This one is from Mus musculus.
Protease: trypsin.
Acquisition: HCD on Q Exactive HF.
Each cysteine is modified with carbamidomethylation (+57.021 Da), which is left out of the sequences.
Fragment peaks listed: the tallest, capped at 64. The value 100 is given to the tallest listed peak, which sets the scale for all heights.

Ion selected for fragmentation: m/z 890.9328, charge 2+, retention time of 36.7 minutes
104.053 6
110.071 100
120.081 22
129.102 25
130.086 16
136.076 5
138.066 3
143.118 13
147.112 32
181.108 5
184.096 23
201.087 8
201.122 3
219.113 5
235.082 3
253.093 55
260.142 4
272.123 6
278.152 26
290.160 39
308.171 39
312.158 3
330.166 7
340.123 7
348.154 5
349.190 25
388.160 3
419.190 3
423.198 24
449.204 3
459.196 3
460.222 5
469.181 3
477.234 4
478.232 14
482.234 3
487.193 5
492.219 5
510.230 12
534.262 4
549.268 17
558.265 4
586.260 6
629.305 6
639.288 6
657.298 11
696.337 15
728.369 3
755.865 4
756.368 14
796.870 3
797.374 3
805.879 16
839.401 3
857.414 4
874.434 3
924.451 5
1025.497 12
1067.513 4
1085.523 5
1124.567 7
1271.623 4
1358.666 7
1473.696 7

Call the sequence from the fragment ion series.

The precursor ion at m/z 890.9328 carries charge 2+, so its neutral mass is 1779.851 Da.

For the y series, read from the C-terminus and start from water plus a proton (19.018):
y1 147.112: +128.094 = K
y2 278.152: +131.040 = M
y3 349.190: +71.038 = A
y4 478.232: +129.042 = E
y5 549.268: +71.036 = A
y6 696.337: +147.069 = F
y 924.451: +228.114 = possibly D + L/I, or E + V
y 1025.497: +101.046 = T
y 1124.567: +99.070 = V
y 1271.623: +147.056 = F
y 1358.666: +87.043 = S
y 1473.696: +115.030 = D
Last y ion to whole peptide (MH+): 307.16 = a gap that this step does not resolve

b ions in order from the N-terminus, measured from a proton (1.007):
b 308.171: +307.164 = a gap that this step does not resolve
b 423.198: +115.027 = D
b 510.230: +87.032 = S
b 657.298: +147.068 = F
b 756.368: +99.070 = V
b 857.414: +101.046 = T
b 1085.523: +228.109 = possibly D + L/I, or E + V, or M + P

These steps get as far as {307.164}DSFVT{228.109}FAEAMK, leaving the gaps open.

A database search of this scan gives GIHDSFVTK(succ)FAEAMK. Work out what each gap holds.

307.164 Da is GIH, whose residues add up to 307.164.
228.109 Da is K(succ), whose residues add up to 228.111.
The peptide's calculated mass is 1779.850 Da.

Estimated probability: 99%
Fragment assignments: 104.053: M immonium; 110.071: H immonium; 120.081: F immonium; 129.102: y1-H2O; 130.086: y1-NH3; 143.118: a2; 147.112: y1; 201.087: int AE; 201.122: int VT; 219.113: int FA; 253.093: int HD; 260.142: y2-H2O; 272.123: int AEA; 278.152: y2; 290.160: b3-H2O; 308.171: b3; 312.158: int TK(succ)-H2O; 330.166: int TK(succ); 340.123: int HDS; 348.154: int FAE; 349.190: y3; 419.190: int FAEA; 423.198: b4; 449.204: int DSFV; 460.222: y4-H2O; 477.234: int TK(succ)F; 478.232: y4; 482.234: a5; 487.193: int HDSF; 492.219: b5-H2O; 510.230: b5; 534.262: b9-H2O^2+; 549.268: y5; 629.305: a6; 639.288: b6-H2O; 657.298: b6; 696.337: y6; 728.369: a7; 756.368: b7; 796.870: y13-H2O^2+; 797.374: y13-H2O^2+ isotope; 805.879: y13^2+; 839.401: b8-H2O; 857.414: b8; 924.451: y7; 1025.497: y8; 1067.513: b9-H2O; 1085.523: b9; 1124.567: y9; 1271.623: y10; 1358.666: y11; 1473.696: y12